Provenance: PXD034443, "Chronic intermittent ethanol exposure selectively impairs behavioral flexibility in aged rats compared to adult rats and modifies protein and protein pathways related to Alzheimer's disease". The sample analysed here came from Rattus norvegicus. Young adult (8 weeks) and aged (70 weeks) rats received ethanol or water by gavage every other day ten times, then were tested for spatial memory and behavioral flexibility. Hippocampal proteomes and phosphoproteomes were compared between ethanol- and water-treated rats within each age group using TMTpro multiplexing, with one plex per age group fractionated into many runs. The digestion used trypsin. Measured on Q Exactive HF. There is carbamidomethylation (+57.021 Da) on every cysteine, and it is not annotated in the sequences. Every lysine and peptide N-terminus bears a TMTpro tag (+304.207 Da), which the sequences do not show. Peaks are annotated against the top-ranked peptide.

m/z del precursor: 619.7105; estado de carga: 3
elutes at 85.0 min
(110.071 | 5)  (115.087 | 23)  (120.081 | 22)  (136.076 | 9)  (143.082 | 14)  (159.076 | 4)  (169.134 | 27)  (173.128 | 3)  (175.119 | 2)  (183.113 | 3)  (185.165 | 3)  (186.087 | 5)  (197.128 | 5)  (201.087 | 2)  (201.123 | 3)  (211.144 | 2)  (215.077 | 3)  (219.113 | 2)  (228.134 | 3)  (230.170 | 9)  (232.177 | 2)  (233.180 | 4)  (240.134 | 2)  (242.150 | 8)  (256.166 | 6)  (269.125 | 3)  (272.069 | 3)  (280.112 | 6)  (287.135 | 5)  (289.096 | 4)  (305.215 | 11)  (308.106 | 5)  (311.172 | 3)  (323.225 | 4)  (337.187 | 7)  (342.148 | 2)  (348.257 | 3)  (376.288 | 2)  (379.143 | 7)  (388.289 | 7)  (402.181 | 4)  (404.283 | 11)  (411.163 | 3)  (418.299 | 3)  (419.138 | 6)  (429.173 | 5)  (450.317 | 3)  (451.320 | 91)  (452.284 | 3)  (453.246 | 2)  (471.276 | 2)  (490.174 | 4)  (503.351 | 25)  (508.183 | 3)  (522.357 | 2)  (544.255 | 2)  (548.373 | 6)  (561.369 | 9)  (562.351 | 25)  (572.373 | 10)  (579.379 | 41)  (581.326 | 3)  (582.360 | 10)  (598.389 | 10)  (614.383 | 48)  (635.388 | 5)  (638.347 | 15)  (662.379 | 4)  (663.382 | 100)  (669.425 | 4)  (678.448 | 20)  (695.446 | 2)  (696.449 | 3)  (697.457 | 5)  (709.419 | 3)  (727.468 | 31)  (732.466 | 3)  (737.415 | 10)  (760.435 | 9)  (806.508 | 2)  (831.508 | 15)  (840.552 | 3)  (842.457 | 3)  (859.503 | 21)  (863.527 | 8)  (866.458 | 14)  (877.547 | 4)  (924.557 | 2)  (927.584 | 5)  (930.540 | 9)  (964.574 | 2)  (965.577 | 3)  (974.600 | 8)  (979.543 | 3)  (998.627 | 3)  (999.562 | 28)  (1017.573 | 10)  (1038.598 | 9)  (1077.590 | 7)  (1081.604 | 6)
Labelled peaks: 451.320 -> y1 +K | 614.383 -> y2 +Y | 727.468 -> y3 +L | 840.552 -> y4 +I | 927.584 -> y5 +S | 998.627 -> y6 +A | 404.283 -> b1 +V | 503.351 -> b2 +V | 663.382 -> b3 +C | 760.435 -> b4 +P | 859.503 -> b5 +V | 930.540 -> b6 +A | 1017.573 -> b7 +S | 999.562 -> b7-18 | 376.288 -> a1 | 635.388 -> a3 | 831.508 -> a5 | 159.076 -> int. AS | 169.134 -> int. PV-28 | 173.128 -> int. SI-28 | 183.113 -> int. SI-18 | 197.128 -> int. PV | 201.123 -> int. SI | 136.076 -> imm(Y) | 305.215 -> tag ion
Putative IDs:
* VVCPVASILYK, 99%
Mods: only the fixed ones | Formula: C74[13C]14H147N15[15N]4O21S | Error: +0.3 ppm | Backbone bonds with an ion: 10 of 10 | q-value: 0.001 | Precursor neutral mass: 1856.110 Da | Order taken from the database: none